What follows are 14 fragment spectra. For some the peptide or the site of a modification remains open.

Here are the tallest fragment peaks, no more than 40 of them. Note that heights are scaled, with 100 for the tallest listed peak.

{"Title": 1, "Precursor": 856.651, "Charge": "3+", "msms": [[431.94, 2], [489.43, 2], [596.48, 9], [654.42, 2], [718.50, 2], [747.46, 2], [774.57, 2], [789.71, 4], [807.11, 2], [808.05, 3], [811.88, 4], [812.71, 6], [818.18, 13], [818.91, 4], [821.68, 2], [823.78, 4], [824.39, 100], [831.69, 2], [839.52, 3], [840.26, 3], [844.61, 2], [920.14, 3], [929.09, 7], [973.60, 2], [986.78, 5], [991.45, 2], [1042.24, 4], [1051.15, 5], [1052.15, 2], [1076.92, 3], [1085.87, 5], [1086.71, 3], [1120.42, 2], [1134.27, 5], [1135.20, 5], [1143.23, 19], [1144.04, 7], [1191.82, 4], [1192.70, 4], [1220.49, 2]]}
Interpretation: GKDS(+79.97)EDEYEEDAEEDEEERGK [near certain]
Mods: phosphorylation on S4
Marked peaks: {"431.94": "y7 2+", "596.48": "y10 2+", "718.50": "y12 2+", "747.46": "y6", "824.39": "parent-H3PO4 3+", "929.09": "y15 2+", "1051.15": "y17 2+", "1143.23": "y19-H3PO4 2+", "1191.82": "y19 2+"}

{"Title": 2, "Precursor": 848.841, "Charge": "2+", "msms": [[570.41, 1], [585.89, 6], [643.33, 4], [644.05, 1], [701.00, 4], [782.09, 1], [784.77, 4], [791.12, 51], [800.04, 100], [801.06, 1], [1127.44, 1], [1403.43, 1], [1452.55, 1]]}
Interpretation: (+42.01)-SS(+79.97)DDEGREEYLFK [likely]; else (+42.01)-S(+79.97)SDDEGREEYLFK [long shot]
The fragments leave the site open.
Marked peaks (best match): {"570.41": "y4", "585.89": "y9 2+", "643.33": "y10 2+", "701.00": "y11 2+", "784.77": "y12 2+", "800.04": "parent-H3PO4 2+", "1127.44": "b9", "1452.55": "b12-H3PO4"}

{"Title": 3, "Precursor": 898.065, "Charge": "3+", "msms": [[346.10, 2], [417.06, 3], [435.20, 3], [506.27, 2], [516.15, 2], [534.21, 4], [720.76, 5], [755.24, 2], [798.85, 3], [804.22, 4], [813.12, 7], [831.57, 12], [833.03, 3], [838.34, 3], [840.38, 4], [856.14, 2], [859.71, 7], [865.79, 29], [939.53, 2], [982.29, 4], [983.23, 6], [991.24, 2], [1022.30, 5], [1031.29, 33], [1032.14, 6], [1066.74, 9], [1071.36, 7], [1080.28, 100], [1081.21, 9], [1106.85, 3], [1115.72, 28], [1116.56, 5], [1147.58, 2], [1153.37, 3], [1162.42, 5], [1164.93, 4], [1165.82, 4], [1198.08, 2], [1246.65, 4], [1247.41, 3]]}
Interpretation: VTYVAPPRPPS(+79.97)PVHEGSEEGSS(+79.97)PR [toss-up]; else VTYVAPPRPPS(+79.97)PVHEGSEEGS(+79.97)SPR [long shot]; else VTYVAPPRPPSPVHEGS(+79.97)EEGSS(+79.97)PR [long shot]; else VTYVAPPRPPSPVHEGSEEGS(+79.97)S(+79.97)PR [long shot]
The fragments leave the site open.
Marked peaks (best match): {"534.21": "b5", "831.57": "y22 3+", "865.79": "parent-H3PO4 3+", "1031.29": "y18 2+", "1066.74": "y20-H3PO4 2+", "1080.28": "y19 2+", "1115.72": "y20 2+", "1147.58": "b11-H3PO4", "1153.37": "y11-H3PO4", "1162.42": "b22-H3PO4 2+", "1164.93": "y21 2+", "1246.65": "y22 2+"}

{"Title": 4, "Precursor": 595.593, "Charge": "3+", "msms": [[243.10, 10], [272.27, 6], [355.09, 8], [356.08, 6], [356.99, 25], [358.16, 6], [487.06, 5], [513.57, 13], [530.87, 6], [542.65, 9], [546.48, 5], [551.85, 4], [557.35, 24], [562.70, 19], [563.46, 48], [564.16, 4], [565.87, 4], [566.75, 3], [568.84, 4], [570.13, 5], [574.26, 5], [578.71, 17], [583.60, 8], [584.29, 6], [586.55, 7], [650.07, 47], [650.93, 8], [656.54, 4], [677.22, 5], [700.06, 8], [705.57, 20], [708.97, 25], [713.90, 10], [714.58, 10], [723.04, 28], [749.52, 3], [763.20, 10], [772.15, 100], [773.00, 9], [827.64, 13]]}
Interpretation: IEDEPRS(+79.97)PTS(+79.97)PQLR [likely]; else IEDEPRSPT(+79.97)S(+79.97)PQLR [long shot]
The fragments leave the site open.
Marked peaks (best match): {"243.10": "b2", "487.06": "b4", "513.57": "y4", "584.29": "b5", "650.07": "y10 2+", "705.57": "y11-H2O 2+", "714.58": "y11 2+", "723.04": "y12-H3PO4 2+", "749.52": "b12 2+", "772.15": "y12 2+"}

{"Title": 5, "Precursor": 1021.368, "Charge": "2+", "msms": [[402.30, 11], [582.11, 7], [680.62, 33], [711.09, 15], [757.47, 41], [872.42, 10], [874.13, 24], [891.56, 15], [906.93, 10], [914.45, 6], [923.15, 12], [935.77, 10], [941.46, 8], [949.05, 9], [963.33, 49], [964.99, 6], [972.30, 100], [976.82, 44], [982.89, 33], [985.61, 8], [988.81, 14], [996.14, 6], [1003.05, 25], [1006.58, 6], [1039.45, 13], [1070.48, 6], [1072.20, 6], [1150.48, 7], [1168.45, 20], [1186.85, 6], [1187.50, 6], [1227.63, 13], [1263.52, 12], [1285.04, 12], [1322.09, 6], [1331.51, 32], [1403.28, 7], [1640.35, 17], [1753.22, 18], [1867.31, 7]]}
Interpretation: (+42.01)-ATS(+79.97)EAEYES(+79.97)DPEELNR [very likely]; else (+42.01)-AT(+79.97)SEAEYES(+79.97)DPEELNR [long shot]
The fragments leave the site open.
Mods: acetylation on the N-terminus, phosphorylation on S3 and phosphorylation on S9
Marked peaks (best match): {"402.30": "y3", "582.11": "b5", "711.09": "b6", "757.47": "y6", "872.42": "y7", "874.13": "b7", "914.45": "y14 2+", "941.46": "y8-H3PO4", "964.99": "y15 2+", "972.30": "parent-H3PO4 2+", "1003.05": "b8", "1039.45": "y8", "1070.48": "y9-H3PO4", "1072.20": "b9-H3PO4", "1150.48": "y9-H2O", "1168.45": "y9", "1187.50": "b10-H3PO4", "1285.04": "b10", "1331.51": "y10", "1640.35": "b13", "1753.22": "b14"}

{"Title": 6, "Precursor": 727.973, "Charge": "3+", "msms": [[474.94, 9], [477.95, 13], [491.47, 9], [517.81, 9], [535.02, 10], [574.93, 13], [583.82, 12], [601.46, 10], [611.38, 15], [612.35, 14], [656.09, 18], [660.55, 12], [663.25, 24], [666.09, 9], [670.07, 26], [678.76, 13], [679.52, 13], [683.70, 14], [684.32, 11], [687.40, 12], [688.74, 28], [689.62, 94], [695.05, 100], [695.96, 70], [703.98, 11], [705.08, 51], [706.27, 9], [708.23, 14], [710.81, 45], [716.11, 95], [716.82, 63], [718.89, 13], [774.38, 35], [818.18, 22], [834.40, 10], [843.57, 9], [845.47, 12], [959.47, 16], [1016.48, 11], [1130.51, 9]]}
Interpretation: RGSES(+79.97)PGTEANGNAYDFTTK [likely]; else RGS(+79.97)ESPGTEANGNAYDFTTK [long shot]
The fragments leave the site open.
Marked peaks (best match): {"477.95": "b10-H3PO4 2+", "491.47": "b9 2+", "517.81": "b10-H2O 2+", "535.02": "b11-H3PO4 2+", "574.93": "b11-H2O 2+", "583.82": "b11 2+", "601.46": "y11 2+", "611.38": "y5", "656.09": "b14-H3PO4 2+", "666.09": "y12 2+", "695.05": "parent-H3PO4 3+", "705.08": "b14 2+", "716.11": "y13 2+", "774.38": "y6", "834.40": "b8-H2O", "845.47": "y7", "959.47": "y8", "1016.48": "y9", "1130.51": "y10"}

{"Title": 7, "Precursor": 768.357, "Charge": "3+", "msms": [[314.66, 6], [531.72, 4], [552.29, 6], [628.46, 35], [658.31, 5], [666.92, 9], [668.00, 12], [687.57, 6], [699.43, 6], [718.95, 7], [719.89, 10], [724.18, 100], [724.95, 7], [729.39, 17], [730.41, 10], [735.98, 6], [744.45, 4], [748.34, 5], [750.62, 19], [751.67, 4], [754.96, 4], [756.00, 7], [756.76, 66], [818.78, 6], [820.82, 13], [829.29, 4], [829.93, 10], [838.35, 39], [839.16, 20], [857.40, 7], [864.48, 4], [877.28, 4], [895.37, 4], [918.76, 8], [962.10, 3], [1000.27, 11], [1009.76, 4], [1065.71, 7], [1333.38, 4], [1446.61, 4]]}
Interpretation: QPGS(+79.97)PETNVDDLLQTPPATSR [likely]; else QPGSPET(+79.97)NVDDLLQTPPATSR [long shot]
The fragments leave the site open.
Marked peaks (best match): {"314.66": "y6 2+", "628.46": "y6", "724.18": "b13 2+", "729.39": "y7", "730.41": "y7 M+1", "754.96": "y14-H2O 2+", "829.29": "b15-H2O 2+", "838.35": "b15 2+", "857.40": "y8", "918.76": "y17-H2O 2+", "1333.38": "b12", "1446.61": "b13"}

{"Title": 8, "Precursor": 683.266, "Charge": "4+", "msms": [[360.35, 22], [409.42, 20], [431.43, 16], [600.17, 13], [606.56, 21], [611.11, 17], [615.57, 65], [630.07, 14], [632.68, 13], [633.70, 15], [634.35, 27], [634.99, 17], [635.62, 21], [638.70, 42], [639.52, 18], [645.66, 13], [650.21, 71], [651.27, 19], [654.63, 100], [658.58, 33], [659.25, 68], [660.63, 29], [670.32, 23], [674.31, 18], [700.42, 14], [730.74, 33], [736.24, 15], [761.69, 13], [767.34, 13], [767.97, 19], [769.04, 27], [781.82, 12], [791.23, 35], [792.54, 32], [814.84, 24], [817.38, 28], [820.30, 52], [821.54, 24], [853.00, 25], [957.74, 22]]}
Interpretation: S(+79.97)STADTGGRES(+79.97)SDHHLDPSSDAAGGR [long shot]; else S(+79.97)S(+79.97)TADTGGRESSDHHLDPSSDAAGGR [long shot]; else S(+79.97)STADTGGRESS(+79.97)DHHLDPSSDAAGGR [long shot]; else SS(+79.97)TADTGGRES(+79.97)SDHHLDPSSDAAGGR [long shot]
The fragments leave the site open.
Marked peaks (best match): {"360.35": "y4", "409.42": "y9 2+", "431.43": "y5", "638.70": "b17 3+ or b18-H3PO4 3+", "660.63": "y13 2+", "730.74": "y21 3+", "791.23": "b22 3+", "792.54": "y23 3+", "814.84": "b23 3+", "817.38": "y9", "820.30": "b25-H3PO4 3+ or y24-H2O 3+", "957.74": "b17 2+"}

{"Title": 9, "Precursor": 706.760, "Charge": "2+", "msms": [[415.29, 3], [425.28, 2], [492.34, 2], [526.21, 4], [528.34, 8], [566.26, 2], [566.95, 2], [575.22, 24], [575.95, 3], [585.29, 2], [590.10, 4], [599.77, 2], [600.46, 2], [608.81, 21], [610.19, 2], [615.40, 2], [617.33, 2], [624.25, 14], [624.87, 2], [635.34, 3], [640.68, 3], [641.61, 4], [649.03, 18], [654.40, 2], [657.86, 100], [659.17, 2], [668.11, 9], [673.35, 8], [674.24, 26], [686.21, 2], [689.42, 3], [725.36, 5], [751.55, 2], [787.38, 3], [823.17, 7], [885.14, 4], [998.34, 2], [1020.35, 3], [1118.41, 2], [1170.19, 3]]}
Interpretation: NKGDIGS(+79.97)AS(+79.97)QEF [near certain]
Mods: phosphorylation on S7 and phosphorylation on S9
Marked peaks: {"415.29": "b4", "492.34": "y4-H3PO4", "528.34": "b5", "575.22": "b11-H3PO4 2+", "585.29": "b6", "590.10": "y4", "624.25": "b11 2+", "657.86": "parent-H3PO4 2+", "725.36": "b8-H3PO4", "787.38": "y7-H3PO4", "823.17": "b8", "885.14": "y7", "1020.35": "b10-H3PO4", "1118.41": "b10", "1170.19": "y10"}

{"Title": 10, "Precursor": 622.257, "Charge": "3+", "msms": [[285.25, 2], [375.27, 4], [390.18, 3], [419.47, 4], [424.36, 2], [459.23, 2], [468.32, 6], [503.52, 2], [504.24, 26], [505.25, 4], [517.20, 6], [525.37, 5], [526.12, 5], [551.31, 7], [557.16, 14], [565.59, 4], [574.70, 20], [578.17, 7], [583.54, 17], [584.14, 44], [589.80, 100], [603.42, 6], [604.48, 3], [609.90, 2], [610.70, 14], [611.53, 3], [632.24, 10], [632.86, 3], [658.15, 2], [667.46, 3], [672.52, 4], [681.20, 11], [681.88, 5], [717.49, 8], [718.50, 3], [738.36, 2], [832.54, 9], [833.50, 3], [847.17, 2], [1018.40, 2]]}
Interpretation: RKS(+79.97)LS(+79.97)DGEDNVNNTR [near certain]
Mods: phosphorylation on S3 and phosphorylation on S5
Marked peaks: {"285.25": "b2", "375.27": "b6-H3PO4 2+", "390.18": "y3", "468.32": "b8-H3PO4 2+", "504.24": "y4", "505.25": "y4 M+1", "526.12": "b9-H3PO4 2+", "574.70": "b9 2+", "589.80": "parent-H3PO4 3+", "603.42": "y5", "604.48": "y5 M+1", "681.20": "b11 2+", "717.49": "y6", "718.50": "y6 M+1", "738.36": "b12 2+", "832.54": "y7", "833.50": "y7 M+1"}

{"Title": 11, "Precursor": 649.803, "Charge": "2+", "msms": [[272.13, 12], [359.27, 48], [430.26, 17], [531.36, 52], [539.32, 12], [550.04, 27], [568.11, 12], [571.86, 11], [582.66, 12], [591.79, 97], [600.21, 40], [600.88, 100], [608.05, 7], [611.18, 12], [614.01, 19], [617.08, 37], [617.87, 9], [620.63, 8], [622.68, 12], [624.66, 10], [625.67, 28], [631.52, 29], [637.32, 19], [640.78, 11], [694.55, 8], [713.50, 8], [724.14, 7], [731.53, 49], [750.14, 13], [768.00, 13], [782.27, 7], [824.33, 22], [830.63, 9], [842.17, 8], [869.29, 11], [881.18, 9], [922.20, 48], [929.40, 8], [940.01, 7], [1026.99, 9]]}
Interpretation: (+42.01)-SAS(+79.97)TVSITASPR [toss-up]; else (+42.01)-S(+79.97)ASTVSITASPR [toss-up]; else (+42.01)-SAST(+79.97)VSITASPR [long shot]
The fragments leave the site open.
Marked peaks (best match): {"272.13": "y2", "359.27": "y3", "430.26": "y4", "531.36": "y5", "550.04": "b5-H2O or y10 2+", "568.11": "b5", "600.88": "parent-H3PO4 2+", "637.32": "b6-H2O", "640.78": "parent-H2O 2+", "731.53": "y7", "830.63": "y8", "842.17": "b9-H3PO4", "869.29": "b8", "929.40": "b10-H3PO4"}

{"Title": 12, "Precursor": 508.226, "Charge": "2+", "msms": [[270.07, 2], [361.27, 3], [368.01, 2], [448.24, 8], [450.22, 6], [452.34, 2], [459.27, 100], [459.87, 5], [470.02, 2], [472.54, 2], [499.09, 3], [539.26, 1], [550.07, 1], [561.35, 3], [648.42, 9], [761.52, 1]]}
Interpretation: S(+79.97)SISLSGER [toss-up]; else SS(+79.97)ISLSGER [toss-up]
The fragments leave the site open.
Marked peaks (best match): {"270.07": "b3-H3PO4", "361.27": "y3", "448.24": "y4", "459.27": "parent-H3PO4 2+", "561.35": "y5", "648.42": "y6"}

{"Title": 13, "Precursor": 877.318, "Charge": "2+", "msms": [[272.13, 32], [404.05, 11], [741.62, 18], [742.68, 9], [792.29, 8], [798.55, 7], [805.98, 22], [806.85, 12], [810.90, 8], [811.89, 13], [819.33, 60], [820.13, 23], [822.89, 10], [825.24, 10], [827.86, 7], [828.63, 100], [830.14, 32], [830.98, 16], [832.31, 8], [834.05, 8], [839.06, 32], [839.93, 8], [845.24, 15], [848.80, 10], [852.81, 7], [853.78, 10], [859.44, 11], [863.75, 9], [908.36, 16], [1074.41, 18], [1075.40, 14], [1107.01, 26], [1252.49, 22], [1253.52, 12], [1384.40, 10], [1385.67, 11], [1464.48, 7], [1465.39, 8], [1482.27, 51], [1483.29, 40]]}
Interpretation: GNYS(+79.97)PC(+57.02)SS(+79.97)PSGIDPR [likely]; else GNYS(+79.97)PC(+57.02)S(+79.97)SPSGIDPR [long shot]
The fragments leave the site open.
Marked peaks (best match): {"272.13": "y2", "404.05": "b4-H3PO4", "792.29": "y13 2+", "828.63": "parent-H3PO4 2+", "848.80": "y14 2+", "908.36": "y8", "1252.49": "y11", "1253.52": "y11 M+1", "1384.40": "b13-H3PO4", "1464.48": "b13-H2O", "1465.39": "b13-NH3", "1482.27": "b13", "1483.29": "b13 M+1"}

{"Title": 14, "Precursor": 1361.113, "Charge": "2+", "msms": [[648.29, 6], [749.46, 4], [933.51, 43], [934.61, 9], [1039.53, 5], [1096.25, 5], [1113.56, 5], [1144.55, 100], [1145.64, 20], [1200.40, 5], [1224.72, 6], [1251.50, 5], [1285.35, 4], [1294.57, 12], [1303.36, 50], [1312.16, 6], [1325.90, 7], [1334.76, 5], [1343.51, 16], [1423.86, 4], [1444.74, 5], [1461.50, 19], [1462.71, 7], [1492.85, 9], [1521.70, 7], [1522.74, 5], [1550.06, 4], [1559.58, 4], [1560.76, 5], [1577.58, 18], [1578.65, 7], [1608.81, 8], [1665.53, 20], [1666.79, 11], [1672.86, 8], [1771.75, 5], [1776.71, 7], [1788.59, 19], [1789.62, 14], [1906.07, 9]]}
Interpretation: SDAALLNLEEGSS(+79.97)PIPNPSTAAEDSR [very likely]
Mods: phosphorylation on S13
Marked peaks: {"648.29": "y6", "749.46": "y7", "933.51": "y9", "934.61": "y9 M+1", "1039.53": "b10-NH3", "1113.56": "b11", "1144.55": "y11", "1145.64": "y11 M+1", "1200.40": "b12", "1224.72": "y23 2+", "1423.86": "y14-H3PO4", "1521.70": "y14", "1522.74": "y14 M+1", "1559.58": "b15-H2O", "1560.76": "b15-NH3", "1577.58": "b15", "1578.65": "b15 M+1", "1608.81": "y15", "1665.53": "y16", "1771.75": "b17-NH3", "1776.71": "y17-H2O", "1788.59": "b17", "1789.62": "b17 M+1"}

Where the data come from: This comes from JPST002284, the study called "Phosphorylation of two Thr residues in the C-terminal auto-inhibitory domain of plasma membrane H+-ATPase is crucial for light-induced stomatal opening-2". The origin of the sample is Arabidopsis thaliana. Guard cell protoplasts, TCA precipitation, urea lysis, reduction/alkylation, Lys-C/trypsin digestion, HAMMOC titania phosphopeptide enrichment, nanoLC C18 (80 min gradient), LTQ-Orbitrap DDA. Digestion of the proteins employed trypsin. Spectra from LTQ Orbitrap. Low-resolution MS/MS; allow 0.5 m/z on fragment masses.